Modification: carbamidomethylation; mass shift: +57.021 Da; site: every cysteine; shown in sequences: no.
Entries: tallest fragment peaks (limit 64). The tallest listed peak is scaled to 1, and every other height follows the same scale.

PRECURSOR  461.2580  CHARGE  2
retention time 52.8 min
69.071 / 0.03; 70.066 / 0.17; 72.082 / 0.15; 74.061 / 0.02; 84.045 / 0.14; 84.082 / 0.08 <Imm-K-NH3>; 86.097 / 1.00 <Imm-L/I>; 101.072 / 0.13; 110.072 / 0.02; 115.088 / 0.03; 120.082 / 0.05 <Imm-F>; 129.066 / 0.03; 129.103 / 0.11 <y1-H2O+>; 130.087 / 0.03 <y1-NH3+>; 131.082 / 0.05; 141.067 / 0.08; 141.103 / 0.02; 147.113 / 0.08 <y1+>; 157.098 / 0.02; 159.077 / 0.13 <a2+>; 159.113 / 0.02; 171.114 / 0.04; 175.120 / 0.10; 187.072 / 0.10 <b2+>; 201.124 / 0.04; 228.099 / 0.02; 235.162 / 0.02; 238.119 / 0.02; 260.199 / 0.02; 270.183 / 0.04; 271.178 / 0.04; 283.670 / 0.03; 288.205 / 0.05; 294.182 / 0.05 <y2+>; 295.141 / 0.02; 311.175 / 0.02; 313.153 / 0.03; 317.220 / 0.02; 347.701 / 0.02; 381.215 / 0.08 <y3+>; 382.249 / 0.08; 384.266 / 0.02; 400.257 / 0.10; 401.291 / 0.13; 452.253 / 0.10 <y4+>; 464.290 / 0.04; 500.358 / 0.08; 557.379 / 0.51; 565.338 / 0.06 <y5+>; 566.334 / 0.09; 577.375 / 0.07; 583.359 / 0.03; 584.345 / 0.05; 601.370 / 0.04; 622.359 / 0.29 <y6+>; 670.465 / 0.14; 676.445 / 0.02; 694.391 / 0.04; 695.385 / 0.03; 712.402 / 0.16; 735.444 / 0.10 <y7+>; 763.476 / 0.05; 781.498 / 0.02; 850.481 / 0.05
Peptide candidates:
1. ADLGLASFK - very strong, 99%
Formula: C42H68N10O13 | Monoisotopic mass: 920.4967 Da | Backbone bonds with an ion: 7 of 8 | Source protein: Receptor-interacting serine/threonine-protein kinase 1 (RIPK1, Q13546) | Location: 155-163 | Species: Homo sapiens | Precursor neutral mass: 920.501 Da | Specificity: one end was not made by the enzyme

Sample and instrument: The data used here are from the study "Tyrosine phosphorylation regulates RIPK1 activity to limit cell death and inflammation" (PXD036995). This sample is of Homo sapiens origin. Sample details: strain: HEK293T; material: cells; genotype: overexpression of Flag-tagged human RIPK1; treatment: anti-Flag pull-down of Flag-RIPK1; extract: anti-Flag immunoprecipitate, in-gel tryptic digest. The protease here was trypsin. MS/MS on Orbitrap Fusion, fragmentation by HCD.